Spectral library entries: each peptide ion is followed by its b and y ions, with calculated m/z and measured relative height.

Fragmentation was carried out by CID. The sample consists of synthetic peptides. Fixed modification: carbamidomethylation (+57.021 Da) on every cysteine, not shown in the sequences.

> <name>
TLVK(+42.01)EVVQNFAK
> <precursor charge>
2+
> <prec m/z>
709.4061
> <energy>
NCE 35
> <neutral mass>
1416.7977
m_z 215.139; relInt 7; id b_2
m_z 218.150; relInt 5; id y_2
m_z 314.207; relInt 8; id b_3
m_z 365.218; relInt 13; id y_3
m_z 479.261; relInt 63; id y_4
m_z 484.313; relInt 22; id b_4
m_z 552.806; relInt 25; id y_9++
m_z 600.835; relInt 1; id b_10++
m_z 602.340; relInt 100; id y_10++
m_z 607.320; relInt 54; id y_5
m_z 613.356; relInt 23; id b_5
m_z 636.353; relInt 2; id b_11++
m_z 658.882; relInt 2; id y_11++
m_z 712.424; relInt 4; id b_6
m_z 805.457; relInt 44; id y_7
m_z 811.492; relInt 38; id b_7
m_z 934.499; relInt 74; id y_8
m_z 939.551; relInt 32; id b_8
m_z 1053.594; relInt 11; id b_9
m_z 1104.605; relInt 50; id y_9
m_z 1200.662; relInt 21; id b_10
m_z 1203.673; relInt 15; id y_10
m_z 1271.699; relInt 20; id b_11
END

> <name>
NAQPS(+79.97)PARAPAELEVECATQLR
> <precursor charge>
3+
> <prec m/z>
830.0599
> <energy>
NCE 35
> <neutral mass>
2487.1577
m_z 288.203; relInt 13; id y_2
m_z 314.146; relInt 13; id b_3
m_z 374.692; relInt 1; id y_6++
m_z 411.199; relInt 1; id b_4
m_z 416.262; relInt 14; id y_3
m_z 439.213; relInt 2; id y_7++
m_z 487.216; relInt 2; id b_9++
m_z 488.748; relInt 4; id y_8++
m_z 517.309; relInt 21; id y_4
m_z 535.743; relInt 2; id b_10++
m_z 553.269; relInt 4; id y_9++
m_z 571.261; relInt 7; id b_11++
m_z 578.197; relInt 2; id b_5
m_z 588.346; relInt 15; id y_5
m_z 609.811; relInt 2; id y_10++
m_z 635.782; relInt 5; id b_12++
m_z 674.332; relInt 2; id y_11++
m_z 675.250; relInt 4; id b_6
m_z 692.324; relInt 17; id b_13++
m_z 746.287; relInt 4; id b_7
m_z 748.377; relInt 33; id y_6
m_z 756.846; relInt 36; id b_14++
m_z 758.377; relInt 33; id y_13++
m_z 793.896; relInt 4; id y_14++
m_z 806.380; relInt 24; id b_15++
m_z 870.901; relInt 17; id b_16++
m_z 871.946; relInt 10; id y_15++
m_z 877.420; relInt 34; id y_7
m_z 902.388; relInt 8; id b_8
m_z 907.465; relInt 1; id y_16++
m_z 950.917; relInt 12; id b_17++
m_z 955.991; relInt 11; id y_17++
m_z 973.425; relInt 6; id b_9
m_z 976.488; relInt 24; id y_8
m_z 986.435; relInt 16; id b_18++
m_z 1036.959; relInt 13; id b_19++
m_z 1039.490; relInt 50; id y_18++
m_z 1070.478; relInt 5; id b_10
m_z 1088.017; relInt 100; id y_19++
m_z 1100.988; relInt 28; id b_20++
m_z 1105.531; relInt 17; id y_9
m_z 1141.515; relInt 5; id b_11
m_z 1157.530; relInt 14; id b_21++
m_z 1187.565; relInt 2; id y_21++
m_z 1218.615; relInt 3; id y_10
m_z 1270.558; relInt 3; id b_12
m_z 1347.657; relInt 1; id y_11
m_z 1383.642; relInt 1; id b_13
m_z 1512.684; relInt 1; id b_14
END

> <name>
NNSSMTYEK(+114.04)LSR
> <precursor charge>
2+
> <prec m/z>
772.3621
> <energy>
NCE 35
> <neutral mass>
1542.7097
m_z 229.093; relInt 9; id b_2
m_z 262.151; relInt 42; id y_2
m_z 316.125; relInt 5; id b_3
m_z 375.235; relInt 44; id y_3
m_z 403.157; relInt 2; id b_4
m_z 455.243; relInt 2; id y_6++
m_z 505.767; relInt 3; id y_7++
m_z 534.198; relInt 3; id b_5
m_z 571.287; relInt 5; id y_8++
m_z 585.248; relInt 1; id b_9++
m_z 614.803; relInt 9; id y_9++
m_z 617.373; relInt 51; id y_4
m_z 635.245; relInt 5; id b_6
m_z 641.790; relInt 2; id b_10++
m_z 658.319; relInt 46; id y_10++
m_z 685.306; relInt 1; id b_11++
m_z 715.341; relInt 65; id y_11++
m_z 746.416; relInt 100; id y_5
m_z 798.309; relInt 4; id b_7
m_z 909.479; relInt 59; id y_6
m_z 927.351; relInt 6; id b_8
m_z 1010.527; relInt 88; id y_7
m_z 1141.567; relInt 44; id y_8
m_z 1169.489; relInt 16; id b_9
m_z 1228.599; relInt 51; id y_9
m_z 1282.573; relInt 29; id b_10
m_z 1315.631; relInt 34; id y_10
m_z 1369.605; relInt 11; id b_11
END

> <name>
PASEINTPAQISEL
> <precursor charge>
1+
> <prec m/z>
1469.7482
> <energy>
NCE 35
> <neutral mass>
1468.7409
m_z 498.256; relInt 4; id b_5
m_z 589.319; relInt 4; id y_5
m_z 612.299; relInt 10; id b_6
m_z 660.356; relInt 4; id y_6
m_z 713.346; relInt 19; id b_7
m_z 757.409; relInt 100; id y_7
m_z 810.399; relInt 3; id b_8
m_z 858.457; relInt 30; id y_8
m_z 881.436; relInt 10; id b_9
m_z 972.500; relInt 14; id y_9
m_z 1009.495; relInt 34; id b_10
m_z 1085.584; relInt 8; id y_10
m_z 1122.579; relInt 87; id b_11
m_z 1209.611; relInt 16; id b_12
m_z 1214.626; relInt 4; id y_11
m_z 1301.658; relInt 10; id y_12
m_z 1338.654; relInt 59; id b_13
m_z 1372.695; relInt 1; id y_13
END

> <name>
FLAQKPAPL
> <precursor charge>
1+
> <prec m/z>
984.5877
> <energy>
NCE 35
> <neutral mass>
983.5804
m_z 332.197; relInt 11; id b_3
m_z 397.245; relInt 5; id y_4
m_z 460.255; relInt 49; id b_4
m_z 525.340; relInt 19; id y_5
m_z 588.350; relInt 41; id b_5
m_z 653.398; relInt 8; id y_6
m_z 685.403; relInt 10; id b_6
m_z 724.435; relInt 15; id y_7
m_z 756.440; relInt 100; id b_7
m_z 837.519; relInt 1; id y_8
m_z 853.493; relInt 9; id b_8
END

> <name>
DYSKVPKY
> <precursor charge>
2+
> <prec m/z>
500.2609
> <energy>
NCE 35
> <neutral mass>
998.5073
m_z 182.081; relInt 85; id y_1
m_z 279.098; relInt 35; id b_2
m_z 297.150; relInt 48; id b_5++
m_z 310.176; relInt 15; id y_2
m_z 317.700; relInt 12; id y_5++
m_z 361.216; relInt 21; id y_6++
m_z 366.130; relInt 19; id b_3
m_z 407.229; relInt 90; id y_3
m_z 409.724; relInt 33; id b_7++
m_z 442.747; relInt 100; id y_7++
m_z 494.225; relInt 4; id b_4
m_z 506.297; relInt 12; id y_4
m_z 593.293; relInt 62; id b_5
m_z 634.392; relInt 33; id y_5
m_z 690.346; relInt 10; id b_6
m_z 721.424; relInt 98; id y_6
m_z 818.441; relInt 40; id b_7
END

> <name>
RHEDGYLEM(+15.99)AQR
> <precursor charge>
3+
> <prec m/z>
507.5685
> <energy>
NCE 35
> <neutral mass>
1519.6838
m_z 175.119; relInt 14; id y_1
m_z 212.109; relInt 1; id b_3++
m_z 261.129; relInt 5; id y_4++
m_z 269.622; relInt 5; id b_4++
m_z 294.167; relInt 6; id b_2
m_z 298.133; relInt 6; id b_5++
m_z 303.178; relInt 18; id y_2
m_z 325.650; relInt 9; id y_5++
m_z 374.215; relInt 36; id y_3
m_z 379.664; relInt 45; id b_6++
m_z 382.192; relInt 41; id y_6++
m_z 423.210; relInt 4; id b_3
m_z 436.206; relInt 56; id b_7++
m_z 463.724; relInt 4; id y_7++
m_z 492.234; relInt 13; id y_8++
m_z 500.728; relInt 70; id b_8++
m_z 521.250; relInt 54; id y_4
m_z 538.237; relInt 6; id b_4
m_z 574.245; relInt 51; id b_9++
m_z 595.258; relInt 16; id b_5
m_z 609.764; relInt 29; id b_10++
m_z 614.269; relInt 2; id y_10++
m_z 650.293; relInt 100; id y_5
m_z 673.793; relInt 34; id b_11++
m_z 682.799; relInt 2; id y_11++
m_z 758.322; relInt 77; id b_6
m_z 763.377; relInt 29; id y_6
m_z 871.406; relInt 19; id b_7
m_z 926.440; relInt 1; id y_7
m_z 983.461; relInt 3; id y_8
m_z 1000.448; relInt 4; id b_8
END

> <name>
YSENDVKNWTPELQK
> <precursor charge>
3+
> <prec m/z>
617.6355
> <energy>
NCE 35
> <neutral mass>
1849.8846
m_z 194.631; relInt 1; id y_3++
m_z 251.103; relInt 16; id b_2
m_z 259.153; relInt 1; id y_4++
m_z 275.171; relInt 10; id y_2
m_z 307.679; relInt 22; id y_5++
m_z 358.203; relInt 13; id y_6++
m_z 380.145; relInt 9; id b_3
m_z 388.255; relInt 39; id y_3
m_z 418.693; relInt 6; id b_7++
m_z 451.243; relInt 13; id y_7++
m_z 475.714; relInt 10; id b_8++
m_z 494.188; relInt 11; id b_4
m_z 508.264; relInt 10; id y_8++
m_z 517.298; relInt 19; id y_4
m_z 568.754; relInt 38; id b_9++
m_z 572.311; relInt 33; id y_9++
m_z 609.215; relInt 14; id b_5
m_z 621.846; relInt 1; id y_10++
m_z 667.804; relInt 6; id b_11++
m_z 679.359; relInt 32; id y_11++
m_z 708.284; relInt 10; id b_6
m_z 715.398; relInt 100; id y_6
m_z 732.326; relInt 5; id b_12++
m_z 736.381; relInt 28; id y_12++
m_z 788.868; relInt 7; id b_13++
m_z 800.902; relInt 60; id y_13++
m_z 836.378; relInt 20; id b_7
m_z 844.418; relInt 60; id y_14++
m_z 852.897; relInt 23; id b_14++
m_z 901.478; relInt 20; id y_7
m_z 950.421; relInt 10; id b_8
m_z 1015.521; relInt 9; id y_8
m_z 1136.501; relInt 4; id b_9
m_z 1237.548; relInt 7; id b_10
END

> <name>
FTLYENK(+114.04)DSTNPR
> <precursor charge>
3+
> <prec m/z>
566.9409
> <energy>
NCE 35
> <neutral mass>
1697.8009
m_z 249.123; relInt 10; id b_2
m_z 272.172; relInt 5; id y_2
m_z 345.164; relInt 1; id y_6++
m_z 386.215; relInt 4; id y_3
m_z 466.233; relInt 4; id y_7++
m_z 487.262; relInt 5; id y_4
m_z 505.751; relInt 3; id b_7++
m_z 523.255; relInt 9; id y_8++
m_z 525.271; relInt 2; id b_4
m_z 574.294; relInt 9; id y_5
m_z 587.776; relInt 7; id y_9++
m_z 606.780; relInt 1; id b_9++
m_z 654.313; relInt 2; id b_5
m_z 669.308; relInt 38; id y_10++
m_z 689.321; relInt 11; id y_6
m_z 714.326; relInt 1; id b_11++
m_z 725.850; relInt 100; id y_11++
m_z 768.356; relInt 1; id b_6
m_z 776.374; relInt 14; id y_12++
END

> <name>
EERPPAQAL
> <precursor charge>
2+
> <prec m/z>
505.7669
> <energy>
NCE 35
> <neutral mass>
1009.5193
m_z 203.139; relInt 29; id y_2
m_z 259.092; relInt 3; id b_2
m_z 331.198; relInt 15; id y_3
m_z 340.672; relInt 3; id b_6++
m_z 376.724; relInt 11; id y_7++
m_z 402.235; relInt 2; id y_4
m_z 404.701; relInt 18; id b_7++
m_z 415.194; relInt 18; id b_3
m_z 440.220; relInt 100; id b_8++
m_z 441.246; relInt 25; id y_8++
m_z 499.287; relInt 2; id y_5
m_z 596.340; relInt 20; id y_6
m_z 609.299; relInt 1; id b_5
m_z 680.336; relInt 9; id b_6
m_z 752.441; relInt 8; id y_7
m_z 808.395; relInt 23; id b_7
m_z 879.432; relInt 5; id b_8
m_z 881.484; relInt 2; id y_8
END